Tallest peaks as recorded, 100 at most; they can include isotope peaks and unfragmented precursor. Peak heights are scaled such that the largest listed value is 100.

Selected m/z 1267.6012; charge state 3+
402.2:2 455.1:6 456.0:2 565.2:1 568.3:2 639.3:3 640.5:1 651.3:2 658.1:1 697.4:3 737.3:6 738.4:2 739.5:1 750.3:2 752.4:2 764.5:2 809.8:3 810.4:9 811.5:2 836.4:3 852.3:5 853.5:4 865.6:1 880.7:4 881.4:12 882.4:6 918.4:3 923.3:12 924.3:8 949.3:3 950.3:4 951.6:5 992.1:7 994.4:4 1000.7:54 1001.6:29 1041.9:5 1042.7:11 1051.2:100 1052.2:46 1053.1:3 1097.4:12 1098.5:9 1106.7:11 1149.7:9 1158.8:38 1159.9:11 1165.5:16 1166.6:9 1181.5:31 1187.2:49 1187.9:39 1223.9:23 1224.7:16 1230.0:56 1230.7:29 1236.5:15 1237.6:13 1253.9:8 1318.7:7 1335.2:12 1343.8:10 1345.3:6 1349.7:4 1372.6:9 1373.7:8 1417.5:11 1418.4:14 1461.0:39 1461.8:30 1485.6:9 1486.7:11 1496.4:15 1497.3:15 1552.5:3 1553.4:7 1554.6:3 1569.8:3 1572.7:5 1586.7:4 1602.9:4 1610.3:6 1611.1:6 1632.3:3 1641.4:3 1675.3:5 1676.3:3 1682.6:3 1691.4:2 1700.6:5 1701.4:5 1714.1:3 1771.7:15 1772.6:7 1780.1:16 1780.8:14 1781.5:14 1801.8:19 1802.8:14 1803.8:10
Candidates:
1. (carb)-AQPLEDLASFQELSQTPGHTEELANGAADSFTSAPK (fairly confident, 85%)
PTMs: carbamylation on the N-terminus; Chemical formula: C163H250N44O61; Calculated monoisotopic mass: 3799.7813 Da; Precursor mass error: +0.1 ppm; Intensity explained: 53%; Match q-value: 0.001; Measured neutral mass: 3799.782 Da
Annotated peaks:
mz,ion
402.2,y4
737.3,y7
852.3,y8
923.3,y9
994.4,y10
1165.5,y12
1236.5,y13
1349.7,y14
1000.7,y20(2+)
1158.8,y23(2+)
1343.8,y26(2+)
1417.5,y27(2+)
1461.0,y28(2+)
1496.4,y29(2+)
1610.3,y31(2+)
1780.1,y34(2+)
1187.2,y34(3+)
1230.0,y35(3+)
697.4,b6
810.4,b7
881.4,b8
1372.6,b12
1485.6,b13
1572.7,b14
1801.8,b16
1318.7,b24(2+)
1149.7,y23-H2O(2+)
1051.2,y11 or y21(2+)
1097.4,b20(2+) or b10-H2O
738.4,y7 iso1
811.5,b7 iso1
882.4,b8 iso1
924.3,y9 iso1
1166.6,y12 iso1
1237.6,y13 iso1
1373.7,b12 iso1
1802.8,b16 iso1

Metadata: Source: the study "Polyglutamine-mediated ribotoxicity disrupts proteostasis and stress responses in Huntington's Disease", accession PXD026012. Species listed for the study: Homo sapiens and Mus musculus. Conditions of this sample: method: CID, ion trap MS/MS peak list (MaxQuant). Cleaved with trypsin. Expect fragment mass errors of up to 0.5 m/z.